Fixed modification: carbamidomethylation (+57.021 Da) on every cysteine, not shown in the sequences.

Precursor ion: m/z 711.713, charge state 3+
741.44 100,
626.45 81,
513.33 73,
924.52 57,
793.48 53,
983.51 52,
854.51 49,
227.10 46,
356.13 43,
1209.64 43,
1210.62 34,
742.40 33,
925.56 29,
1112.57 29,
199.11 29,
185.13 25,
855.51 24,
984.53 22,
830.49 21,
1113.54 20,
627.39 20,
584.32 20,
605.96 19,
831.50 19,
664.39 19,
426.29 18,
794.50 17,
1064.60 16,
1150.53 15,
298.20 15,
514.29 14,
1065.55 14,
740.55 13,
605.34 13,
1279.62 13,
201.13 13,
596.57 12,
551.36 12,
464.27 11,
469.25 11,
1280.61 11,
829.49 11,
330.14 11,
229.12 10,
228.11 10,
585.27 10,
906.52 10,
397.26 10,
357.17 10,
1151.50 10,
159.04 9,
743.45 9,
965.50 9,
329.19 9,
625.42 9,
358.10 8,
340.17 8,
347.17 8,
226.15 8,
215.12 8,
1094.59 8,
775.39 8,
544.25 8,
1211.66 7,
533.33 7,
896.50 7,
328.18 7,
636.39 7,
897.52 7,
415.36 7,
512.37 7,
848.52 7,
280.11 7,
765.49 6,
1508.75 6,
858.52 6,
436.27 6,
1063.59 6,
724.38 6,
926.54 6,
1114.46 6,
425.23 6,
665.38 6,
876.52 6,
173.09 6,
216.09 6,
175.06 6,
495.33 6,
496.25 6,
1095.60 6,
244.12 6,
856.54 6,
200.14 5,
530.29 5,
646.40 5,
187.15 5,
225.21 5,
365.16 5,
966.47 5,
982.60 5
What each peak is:
y1: 185.13
y2: 298.20
y3: 426.29
y4: 513.33
y5: 626.45
y6: 741.44
y7: 854.51
y8: 983.51
y9: 1112.57
y10: 1209.64
y10 2+: 605.34
b3: 365.16
b4: 464.27
b5: 551.36
b6: 664.39
b7: 793.48
b7 2+: 397.26
b8: 924.52
b10: 1150.53
b11: 1279.62
y4-H2O: 495.33
y6-NH3: 724.38
y8-H2O: 965.50
y9-H2O: 1094.59
y10-H2O 2+: 596.57
b3-H2O: 347.17
b5-H2O: 533.33
b6-H2O: 646.40
b7-H2O: 775.39
b8-H2O: 906.52
a4: 436.27
a6: 636.39
a7: 765.49
a8: 896.50
y4 isotope: 514.29
y5 isotope: 627.39
b6 isotope: 665.38
y6 isotope: 742.40
b7 isotope: 794.50
y7 isotope: 855.51
b8 isotope: 925.56
y8-H2O isotope: 966.47
y8 isotope: 984.53
y9 isotope: 1113.54
b10 isotope: 1151.50
y10 isotope: 1210.62
b11 isotope: 1280.61
Proposed peptide: K[Label:13C(6)15N(2)]LDVSIEMPEELDISQLR[Label:13C(6)15N(4)] (prob. 99%)
Monoisotopic mass: 2132.1154 Da
Bonds covered: 15 of 17
Residues the ladder does not order: K1-D3

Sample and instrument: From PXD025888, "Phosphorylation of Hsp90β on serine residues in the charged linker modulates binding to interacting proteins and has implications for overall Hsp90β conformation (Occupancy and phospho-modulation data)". Material from Homo sapiens was analysed. Acquired on Orbitrap Fusion. Fragment masses are of low resolution, good to about 0.5 m/z.